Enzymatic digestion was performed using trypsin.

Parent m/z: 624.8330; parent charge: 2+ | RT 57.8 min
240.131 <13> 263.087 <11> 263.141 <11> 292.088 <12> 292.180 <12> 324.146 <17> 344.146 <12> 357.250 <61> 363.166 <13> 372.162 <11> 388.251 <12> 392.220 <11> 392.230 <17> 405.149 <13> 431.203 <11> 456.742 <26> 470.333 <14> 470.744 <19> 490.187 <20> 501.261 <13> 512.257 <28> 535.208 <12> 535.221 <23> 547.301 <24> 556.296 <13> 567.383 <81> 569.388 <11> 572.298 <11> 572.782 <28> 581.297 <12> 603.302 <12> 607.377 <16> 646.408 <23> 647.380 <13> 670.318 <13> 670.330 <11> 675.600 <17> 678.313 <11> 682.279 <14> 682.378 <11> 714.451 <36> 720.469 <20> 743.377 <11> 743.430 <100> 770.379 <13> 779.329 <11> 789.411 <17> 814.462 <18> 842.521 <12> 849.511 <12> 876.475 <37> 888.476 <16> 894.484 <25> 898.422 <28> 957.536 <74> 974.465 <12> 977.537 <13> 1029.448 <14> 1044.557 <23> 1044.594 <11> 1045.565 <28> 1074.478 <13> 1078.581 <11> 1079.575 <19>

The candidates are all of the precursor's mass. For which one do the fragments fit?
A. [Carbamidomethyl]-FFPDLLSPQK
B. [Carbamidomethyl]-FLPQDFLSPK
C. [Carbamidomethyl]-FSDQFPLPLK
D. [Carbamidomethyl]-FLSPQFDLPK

Best fit: C
In terms of matched b and y ions, the counts are 1 for A, 1 for B, 10 for C and 2 for D.

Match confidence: 85%
What each peak is: y5 at 567.383, y8 at 957.536, y3 at 357.250, y6 at 714.451, y9+i at 1045.565, b4 at 535.221, y9 at 1044.557, b5 at 682.279, y4 at 470.333, y7 at 842.521, b6 at 779.329